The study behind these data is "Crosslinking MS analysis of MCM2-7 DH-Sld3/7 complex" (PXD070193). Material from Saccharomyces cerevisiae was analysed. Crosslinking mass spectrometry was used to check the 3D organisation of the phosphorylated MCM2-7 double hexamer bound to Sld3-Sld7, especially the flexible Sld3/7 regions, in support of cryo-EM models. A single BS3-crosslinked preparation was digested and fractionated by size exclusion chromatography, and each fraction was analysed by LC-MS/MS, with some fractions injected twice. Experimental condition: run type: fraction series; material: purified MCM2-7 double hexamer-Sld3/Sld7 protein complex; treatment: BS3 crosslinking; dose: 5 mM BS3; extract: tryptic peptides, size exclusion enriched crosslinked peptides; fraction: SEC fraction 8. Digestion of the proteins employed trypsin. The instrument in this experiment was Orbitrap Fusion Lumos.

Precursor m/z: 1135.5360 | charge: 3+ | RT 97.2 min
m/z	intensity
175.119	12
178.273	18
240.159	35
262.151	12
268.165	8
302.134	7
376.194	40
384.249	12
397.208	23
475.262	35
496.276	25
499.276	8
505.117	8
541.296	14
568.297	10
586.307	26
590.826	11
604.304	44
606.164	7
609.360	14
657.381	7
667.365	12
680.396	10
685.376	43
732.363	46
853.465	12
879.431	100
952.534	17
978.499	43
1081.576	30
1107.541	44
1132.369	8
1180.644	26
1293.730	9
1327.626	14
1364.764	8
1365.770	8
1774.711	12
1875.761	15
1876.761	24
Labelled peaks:
ion	m/z
y1	175.119
y2	262.151
internal K(+42.01)P	268.165
b3	302.134
y3	376.194
internal PAVE	397.208
y4	475.262
internal PAVEV	496.276
y5	604.304
internal PAVEVI	609.360
y6	732.363
y7	879.431
y8	978.499
y9	1107.541
y11	1327.626
Best candidate: VSDVK(+42.01)PAVEVIAYTC(+57.02)DQC(+57.02)GYEVFQEVNSR
Confidence in the match: probable
Calculated monoisotopic mass: 3403.5701 Da; Share of listed intensity explained: 55%; Backbone bonds with an ion: 11 of 28; Protein: DNA replication licensing factor MCM7 (MCM7, P38132); Protein positions: 248-276; Organism: Saccharomyces cerevisiae